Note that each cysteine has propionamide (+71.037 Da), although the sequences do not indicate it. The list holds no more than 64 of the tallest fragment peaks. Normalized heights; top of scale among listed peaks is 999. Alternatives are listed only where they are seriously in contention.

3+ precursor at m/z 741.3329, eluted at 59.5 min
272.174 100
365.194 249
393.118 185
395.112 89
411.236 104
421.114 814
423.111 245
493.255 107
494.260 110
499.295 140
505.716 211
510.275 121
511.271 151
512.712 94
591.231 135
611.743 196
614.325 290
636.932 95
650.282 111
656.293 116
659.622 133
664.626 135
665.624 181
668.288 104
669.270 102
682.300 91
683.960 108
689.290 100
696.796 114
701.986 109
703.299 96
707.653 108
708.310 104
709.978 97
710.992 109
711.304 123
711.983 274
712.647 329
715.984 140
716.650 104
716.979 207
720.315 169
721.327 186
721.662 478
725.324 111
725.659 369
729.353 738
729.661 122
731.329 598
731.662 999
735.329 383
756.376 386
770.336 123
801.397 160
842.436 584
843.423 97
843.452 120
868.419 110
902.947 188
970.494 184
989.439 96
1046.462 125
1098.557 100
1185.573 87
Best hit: no confident match

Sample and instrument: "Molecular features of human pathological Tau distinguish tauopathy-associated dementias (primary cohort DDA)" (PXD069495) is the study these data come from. The material is from Homo sapiens. Sample details: material: cerebral cortex; clinical group: chronic traumatic encephalopathy; extract: sarkosyl-insoluble fraction. Protein digestion was performed with trypsin. The instrument used was timsTOF Pro.